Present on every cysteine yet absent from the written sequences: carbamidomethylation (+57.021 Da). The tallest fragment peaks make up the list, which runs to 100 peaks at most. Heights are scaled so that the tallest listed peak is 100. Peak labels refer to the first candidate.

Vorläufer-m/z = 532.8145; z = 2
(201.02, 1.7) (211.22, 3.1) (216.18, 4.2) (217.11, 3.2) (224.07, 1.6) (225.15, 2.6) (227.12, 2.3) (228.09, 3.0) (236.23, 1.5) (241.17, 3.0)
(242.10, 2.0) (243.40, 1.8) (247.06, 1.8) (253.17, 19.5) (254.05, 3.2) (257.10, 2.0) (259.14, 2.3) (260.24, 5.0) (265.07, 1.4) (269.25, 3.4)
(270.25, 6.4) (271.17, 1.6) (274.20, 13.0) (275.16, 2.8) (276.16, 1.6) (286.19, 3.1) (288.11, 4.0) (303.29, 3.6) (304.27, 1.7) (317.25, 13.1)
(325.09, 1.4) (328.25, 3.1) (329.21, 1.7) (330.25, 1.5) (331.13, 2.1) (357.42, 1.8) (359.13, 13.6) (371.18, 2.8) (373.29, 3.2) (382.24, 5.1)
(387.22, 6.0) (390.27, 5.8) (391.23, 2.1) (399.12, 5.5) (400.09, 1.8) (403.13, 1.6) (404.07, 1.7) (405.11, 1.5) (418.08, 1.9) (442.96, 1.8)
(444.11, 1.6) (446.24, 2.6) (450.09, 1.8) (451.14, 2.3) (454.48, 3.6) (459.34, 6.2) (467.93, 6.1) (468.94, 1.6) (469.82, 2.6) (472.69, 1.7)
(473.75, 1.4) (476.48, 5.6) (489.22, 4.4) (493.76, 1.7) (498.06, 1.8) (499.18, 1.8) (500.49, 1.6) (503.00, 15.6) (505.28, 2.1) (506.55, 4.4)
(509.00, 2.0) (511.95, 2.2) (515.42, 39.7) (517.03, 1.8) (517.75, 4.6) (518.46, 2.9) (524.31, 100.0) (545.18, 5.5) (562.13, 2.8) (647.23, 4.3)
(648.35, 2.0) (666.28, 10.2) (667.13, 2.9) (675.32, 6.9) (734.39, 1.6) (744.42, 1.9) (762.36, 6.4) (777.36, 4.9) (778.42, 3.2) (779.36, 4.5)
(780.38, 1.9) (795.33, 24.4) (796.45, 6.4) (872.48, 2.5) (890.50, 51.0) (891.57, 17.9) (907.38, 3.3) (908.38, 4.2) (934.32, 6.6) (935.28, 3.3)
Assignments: 303.29 = y2, 390.27 = y3, 503.00 = y4, 666.28 = y5, 795.33 = y6, 270.25 = b2, 399.12 = b3, 562.13 = b4, 675.32 = b5, 762.36 = b6, 890.50 = b7, 777.36 = y6-H2O, 253.17 = b2-NH3, 382.24 = b3-NH3, 545.18 = b4-NH3, 872.48 = b7-H2O, 371.18 = a3, 391.23 = y3 13C, 400.09 = b3 13C, 667.13 = y5 13C, 796.45 = y6 13C, 891.57 = b7 13C
Proposed peptide: IREYISKR
Estimated probability: 99%
Calculated mass: 1063.6138 Da | Error: +0.6 ppm | Matched intensity: 36% | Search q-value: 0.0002 | From protein: Small ribosomal subunit protein uS3 (rpsC, P21465) | Residues whose order the peaks leave open: I1-R2

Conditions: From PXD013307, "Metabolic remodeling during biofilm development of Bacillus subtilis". In terms of species, the sample is from Bacillus subtilis subsp. subtilis NCIB 3610 = ATCC 6051 = DSM 10. The peptides come from proteins digested with trypsin. Fragment ions were generated by HCD. Fragments were measured at unit resolution, so match them within 0.5 m/z.